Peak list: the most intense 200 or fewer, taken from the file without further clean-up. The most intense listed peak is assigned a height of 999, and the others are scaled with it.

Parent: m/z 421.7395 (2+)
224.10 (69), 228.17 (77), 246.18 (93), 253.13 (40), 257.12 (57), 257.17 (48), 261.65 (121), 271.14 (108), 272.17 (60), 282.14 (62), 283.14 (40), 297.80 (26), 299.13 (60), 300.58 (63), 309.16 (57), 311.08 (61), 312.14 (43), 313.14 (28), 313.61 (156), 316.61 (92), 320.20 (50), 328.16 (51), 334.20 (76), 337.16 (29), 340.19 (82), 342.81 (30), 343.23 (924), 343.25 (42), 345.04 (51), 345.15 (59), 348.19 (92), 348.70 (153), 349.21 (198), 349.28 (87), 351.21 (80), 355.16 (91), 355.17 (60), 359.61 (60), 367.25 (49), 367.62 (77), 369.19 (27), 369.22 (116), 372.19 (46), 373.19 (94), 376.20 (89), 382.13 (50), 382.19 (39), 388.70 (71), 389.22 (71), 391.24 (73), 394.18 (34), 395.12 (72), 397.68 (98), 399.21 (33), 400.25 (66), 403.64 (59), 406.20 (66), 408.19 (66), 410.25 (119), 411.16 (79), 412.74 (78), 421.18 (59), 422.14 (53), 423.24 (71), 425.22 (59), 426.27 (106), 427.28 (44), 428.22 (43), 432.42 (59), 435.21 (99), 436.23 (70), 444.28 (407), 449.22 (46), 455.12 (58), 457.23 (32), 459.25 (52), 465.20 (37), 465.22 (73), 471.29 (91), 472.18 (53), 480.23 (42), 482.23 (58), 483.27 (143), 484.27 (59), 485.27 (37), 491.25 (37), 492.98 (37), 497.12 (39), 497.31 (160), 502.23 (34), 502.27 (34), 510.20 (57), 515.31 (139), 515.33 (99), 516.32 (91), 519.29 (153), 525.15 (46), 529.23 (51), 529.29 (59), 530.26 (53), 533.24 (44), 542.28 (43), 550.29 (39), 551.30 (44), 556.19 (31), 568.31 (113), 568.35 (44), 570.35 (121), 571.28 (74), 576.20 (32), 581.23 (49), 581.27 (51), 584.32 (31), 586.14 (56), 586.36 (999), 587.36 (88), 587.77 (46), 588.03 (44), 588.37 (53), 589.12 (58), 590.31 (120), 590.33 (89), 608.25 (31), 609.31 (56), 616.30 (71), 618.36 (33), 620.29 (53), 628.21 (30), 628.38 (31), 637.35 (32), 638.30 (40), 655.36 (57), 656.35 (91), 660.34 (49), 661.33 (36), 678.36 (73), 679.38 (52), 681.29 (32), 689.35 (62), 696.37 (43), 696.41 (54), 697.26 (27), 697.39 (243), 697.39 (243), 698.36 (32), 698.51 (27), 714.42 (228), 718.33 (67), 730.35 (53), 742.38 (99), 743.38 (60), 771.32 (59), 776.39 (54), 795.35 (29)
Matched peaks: y2 = 246.18 | b3 = 257.12 | b4 = 328.16 | y3 = 343.23 | y7-H2O 2+ = 348.70 | int QAAT = 372.19 | parent-H2O 2+ = 412.74 | y4-H2O = 426.27 | y4 = 444.28 | b6-H2O = 482.23 | y5-H2O = 497.31 | y5 = 515.31 | y6-H2O = 568.35 | y6 = 586.36 | y6 isotope = 587.36 | y6 2nd isotope = 588.37 | b8-H2O = 678.36 | b8 = 696.37 | y7-H2O = 696.41 | y7-NH3 = 697.39 | y7 = 714.42
Best hit: GAQAATPVK - 99%
PTMs: none
Chemical formula: C36H63N11O12
Calculated mass: 841.4658 Da
Precursor mass error: -1.6 ppm
Bond coverage: 7 of 8
Protein: D-alanyl-D-alanine serine-type carboxypeptidase CrbA (crbA, A0A0H3C8K5)
Stretches of unproven order: G1-A2

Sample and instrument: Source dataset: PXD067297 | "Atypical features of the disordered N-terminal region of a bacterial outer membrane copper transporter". The sample comes from Caulobacter vibrioides NA1000. Conditions of this sample: strain: NA1000; medium: PYE. Digestion of the proteins employed trypsin. Tandem mass spectra were obtained on timsTOF Pro.